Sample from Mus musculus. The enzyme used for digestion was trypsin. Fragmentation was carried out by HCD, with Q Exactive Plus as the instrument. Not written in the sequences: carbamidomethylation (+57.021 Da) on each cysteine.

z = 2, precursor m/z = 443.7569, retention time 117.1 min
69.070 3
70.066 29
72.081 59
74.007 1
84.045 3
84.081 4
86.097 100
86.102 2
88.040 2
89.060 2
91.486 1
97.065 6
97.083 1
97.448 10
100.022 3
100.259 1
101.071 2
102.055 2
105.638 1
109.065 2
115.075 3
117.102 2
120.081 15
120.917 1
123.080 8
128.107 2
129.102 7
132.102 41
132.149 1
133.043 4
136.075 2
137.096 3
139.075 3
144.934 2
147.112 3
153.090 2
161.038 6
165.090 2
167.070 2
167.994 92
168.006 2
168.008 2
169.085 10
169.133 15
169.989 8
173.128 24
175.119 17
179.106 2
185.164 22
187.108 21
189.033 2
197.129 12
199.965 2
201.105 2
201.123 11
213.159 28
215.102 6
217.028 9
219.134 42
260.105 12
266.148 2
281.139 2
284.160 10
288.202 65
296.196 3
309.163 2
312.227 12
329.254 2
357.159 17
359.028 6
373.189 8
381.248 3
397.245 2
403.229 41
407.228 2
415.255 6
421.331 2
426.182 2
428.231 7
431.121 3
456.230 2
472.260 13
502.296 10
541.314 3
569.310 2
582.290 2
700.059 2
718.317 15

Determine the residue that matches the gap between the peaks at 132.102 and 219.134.
That is a gap of 87.032, so it matches serine (S) (residue mass 87.032).

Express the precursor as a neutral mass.
That works out to 885.499 Da: (m/z − 1.00728) × 2.

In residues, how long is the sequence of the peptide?
8 residues long.

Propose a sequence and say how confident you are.
VLVCPVSI - 99%

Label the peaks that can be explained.
- imm. P, 70.07
- imm. V, 72.08
- imm. L/I, 86.10
- y1, 132.10
- imm. C(cam), 133.04
- a2, 185.16
- y2-H2O, 201.12
- b2, 213.16
- y2, 219.13
- internal-PVS-H2O, 266.15
- internal-PVS, 284.16
- b3, 312.23
- internal-VCP, 357.16
- internal-LVC, 373.19
- y4-H2O, 397.25
- y4, 415.26
- internal-VCPV, 456.23
- b4, 472.26
- a5, 541.31
- b5, 569.31

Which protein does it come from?
Sodium/potassium/calcium exchanger 2 (Slc24a2, Q8BUN9), residues 659 to 666.

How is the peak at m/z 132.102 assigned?
m/z 132.102, ion y1, the last residue (I), charge 1+.

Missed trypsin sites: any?
Count: 0.